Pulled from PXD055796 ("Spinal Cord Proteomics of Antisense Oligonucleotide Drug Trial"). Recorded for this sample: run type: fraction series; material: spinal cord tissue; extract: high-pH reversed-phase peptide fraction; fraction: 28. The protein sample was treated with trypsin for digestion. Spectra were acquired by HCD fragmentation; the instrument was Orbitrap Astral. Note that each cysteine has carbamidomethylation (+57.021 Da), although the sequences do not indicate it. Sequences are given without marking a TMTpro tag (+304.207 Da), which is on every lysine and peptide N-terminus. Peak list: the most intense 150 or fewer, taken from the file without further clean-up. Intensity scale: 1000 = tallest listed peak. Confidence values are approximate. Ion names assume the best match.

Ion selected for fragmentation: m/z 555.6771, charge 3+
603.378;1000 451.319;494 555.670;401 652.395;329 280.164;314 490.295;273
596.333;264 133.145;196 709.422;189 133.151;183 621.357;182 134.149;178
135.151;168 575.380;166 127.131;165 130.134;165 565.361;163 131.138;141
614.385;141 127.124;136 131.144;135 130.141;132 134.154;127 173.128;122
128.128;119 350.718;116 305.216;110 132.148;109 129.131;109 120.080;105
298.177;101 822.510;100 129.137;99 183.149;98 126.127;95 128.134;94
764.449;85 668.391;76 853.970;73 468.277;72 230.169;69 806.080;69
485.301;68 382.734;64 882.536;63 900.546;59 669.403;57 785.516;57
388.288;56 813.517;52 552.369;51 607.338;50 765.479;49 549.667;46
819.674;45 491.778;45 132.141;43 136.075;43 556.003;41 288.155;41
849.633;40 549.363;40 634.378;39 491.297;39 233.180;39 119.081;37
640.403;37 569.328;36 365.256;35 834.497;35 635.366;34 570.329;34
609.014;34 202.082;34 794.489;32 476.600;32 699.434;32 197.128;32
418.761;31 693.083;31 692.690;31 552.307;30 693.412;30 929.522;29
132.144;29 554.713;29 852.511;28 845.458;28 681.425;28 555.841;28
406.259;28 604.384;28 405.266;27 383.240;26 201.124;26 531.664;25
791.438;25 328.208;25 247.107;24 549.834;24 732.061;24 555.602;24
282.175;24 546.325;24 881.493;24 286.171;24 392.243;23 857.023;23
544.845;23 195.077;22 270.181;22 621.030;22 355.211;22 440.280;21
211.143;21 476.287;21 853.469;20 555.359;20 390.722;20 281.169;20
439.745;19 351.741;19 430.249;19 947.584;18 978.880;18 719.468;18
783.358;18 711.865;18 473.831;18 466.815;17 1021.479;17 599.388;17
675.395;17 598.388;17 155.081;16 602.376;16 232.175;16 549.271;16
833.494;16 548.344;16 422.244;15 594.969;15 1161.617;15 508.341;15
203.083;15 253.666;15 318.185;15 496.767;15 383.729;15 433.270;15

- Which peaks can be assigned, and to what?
  451.319 → y1
565.361 → y2
652.395 → y3
765.479 → y4
852.511 → y5
433.270 → b2
490.295 → b3
603.378 → b4
813.517 → b6
900.546 → b7
634.378 → y3-H2O
635.366 → y3-NH3
318.185 → y3-NH3(2+)
834.497 → y5-H2O
947.584 → y6-H2O
882.536 → b7-H2O
575.380 → a4
785.516 → a6
280.164 → internal-PLS-H2O
288.155 → internal-SLS
298.177 → internal-PLS
305.216 → whole tag
126.127 → reporter ion
127.124 → reporter ion
127.131 → reporter ion
128.128 → reporter ion
128.134 → reporter ion
129.131 → reporter ion
129.137 → reporter ion
130.134 → reporter ion
130.141 → reporter ion
131.138 → reporter ion
131.144 → reporter ion
132.141 → reporter ion
132.144 → reporter ion
132.148 → reporter ion
133.145 → reporter ion
133.151 → reporter ion
134.149 → reporter ion
134.154 → reporter ion
135.151 → reporter ion
281.169 → internal-PLS-H2O+i
491.297 → b3+i
604.384 → b4+i

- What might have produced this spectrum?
  GAGLPLSLSNK, firm, 99%

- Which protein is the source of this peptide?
  Junctional cadherin 5-associated protein (JCAD, Q9P266), residues 1029 to 1039.